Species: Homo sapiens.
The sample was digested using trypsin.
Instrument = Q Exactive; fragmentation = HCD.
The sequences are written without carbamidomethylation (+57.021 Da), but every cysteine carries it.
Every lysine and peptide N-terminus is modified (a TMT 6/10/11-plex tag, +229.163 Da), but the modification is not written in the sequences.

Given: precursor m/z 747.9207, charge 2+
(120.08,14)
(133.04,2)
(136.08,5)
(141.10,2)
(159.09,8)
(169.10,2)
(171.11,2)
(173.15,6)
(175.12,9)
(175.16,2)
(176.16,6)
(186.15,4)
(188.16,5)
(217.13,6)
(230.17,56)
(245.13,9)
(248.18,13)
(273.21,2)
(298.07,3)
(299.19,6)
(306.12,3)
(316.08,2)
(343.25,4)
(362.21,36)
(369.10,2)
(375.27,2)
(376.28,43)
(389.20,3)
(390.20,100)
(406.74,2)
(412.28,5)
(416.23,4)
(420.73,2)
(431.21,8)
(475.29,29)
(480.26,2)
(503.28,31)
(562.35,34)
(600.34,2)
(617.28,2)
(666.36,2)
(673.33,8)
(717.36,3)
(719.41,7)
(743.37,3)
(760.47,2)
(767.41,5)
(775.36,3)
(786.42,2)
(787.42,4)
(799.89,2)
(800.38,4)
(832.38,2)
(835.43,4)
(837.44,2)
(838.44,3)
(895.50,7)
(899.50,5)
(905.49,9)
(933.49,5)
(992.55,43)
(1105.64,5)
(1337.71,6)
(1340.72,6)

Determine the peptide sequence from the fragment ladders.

Precursor (2+) at m/z 747.9207: neutral mass 1493.827 Da.

For the y series, read from the C-terminus and start from water plus a proton (19.018):
y1 376.28: +357.26 = K(+229.16)
y2 562.35: +186.07 = W
y4 895.50: +333.15 = possibly F + W (order not shown)
y5 992.55: +97.05 = P
y6 1105.64: +113.09 = L/I
Step from the last y ion to MH+: 389.19 = C(+57.02) with the terminal +229.16

b-ion ladder, read starting at the N-terminus, from a single proton (1.007):
b1 390.20: +389.19 = C(+57.02) with the terminal +229.16
b2 503.28: +113.08 = L/I
b3 600.34: +97.06 = P
b5 933.49: +333.15 = possibly F + W (order not shown)
Last b ion to whole peptide (MH+, less water): 543.33 = possibly K(+229.16) + W (order not shown)

Partial sequence: CLP[gap 333.15]WK. Any L could be I.

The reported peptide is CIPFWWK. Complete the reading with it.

Gap 333.15 -> FW (333.148)
Total: 1493.826 Da calculated, 1493.827 Da from the precursor.

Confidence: 95%
Marked peaks: {"b1": 390.20, "cleaved tag": 230.17, "y1": 376.28, "y5": 992.55, "a1": 362.21, "y2": 562.35, "b2": 503.28, "a2": 475.29, "immonium F": 120.08, "int(PF)": 245.13, "a5": 905.49, "int(PFW)": 431.21, "immonium W": 159.09, "y4": 895.50, "int(PF-CO)": 217.13, "b5": 933.49, "y6": 1105.64, "b3": 600.34, "int(PFWW)": 617.28, "immonium C(cam)": 133.04}